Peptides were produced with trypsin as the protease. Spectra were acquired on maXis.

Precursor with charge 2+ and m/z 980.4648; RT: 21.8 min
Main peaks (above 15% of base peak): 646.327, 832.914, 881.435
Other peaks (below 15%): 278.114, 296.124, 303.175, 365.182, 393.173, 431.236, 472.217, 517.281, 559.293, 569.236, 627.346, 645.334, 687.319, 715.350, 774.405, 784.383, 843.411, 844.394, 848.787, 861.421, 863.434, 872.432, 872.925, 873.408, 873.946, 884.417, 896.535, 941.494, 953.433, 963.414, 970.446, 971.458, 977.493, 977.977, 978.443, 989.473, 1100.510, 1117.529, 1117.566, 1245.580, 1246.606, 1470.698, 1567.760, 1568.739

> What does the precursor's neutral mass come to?
(m/z − 1.00728) × 2 = 1958.915 Da.

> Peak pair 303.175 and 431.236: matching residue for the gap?
Observed 128.061, residue mass 128.059, matched to glutamine (Q).

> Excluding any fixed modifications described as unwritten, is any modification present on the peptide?
Yes, it is modified: cyclisation to pyroglutamate on the N-terminus.

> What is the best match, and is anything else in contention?
(pyro)-QSPPPPQQQQSQSQQQR [confident, 99%]

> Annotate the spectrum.
b3-H2O 278.114, b3 296.124, y2 303.175, a4 365.182, b4 393.173, y3 431.236, b5-H2O 472.217, y4 559.293, int PPPPQQ 645.334, y5 646.327, y11++ 687.319, b7 715.350, y13++ 784.383, y14++ 832.914, b8 843.411, y7-NH3 844.394, y7 861.421, y15-H2O++ 872.432, y15-NH3++ 872.925, y15++ 881.435, b9-H2O 953.433, b9 971.458, y8 989.473, y9-NH3 1100.510, y9 1117.529, y10 1245.580, y12 1470.698, y13 1567.760

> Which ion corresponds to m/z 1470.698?
What appears at m/z 1470.698 is y12, namely the last 12 residues (PQQQQSQSQQQR), charge 1+.

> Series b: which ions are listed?
b3, b4, b7, b8 and b9.

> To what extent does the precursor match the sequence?
Taking 980.4670 as the calculated m/z, the error equals -2.3 ppm.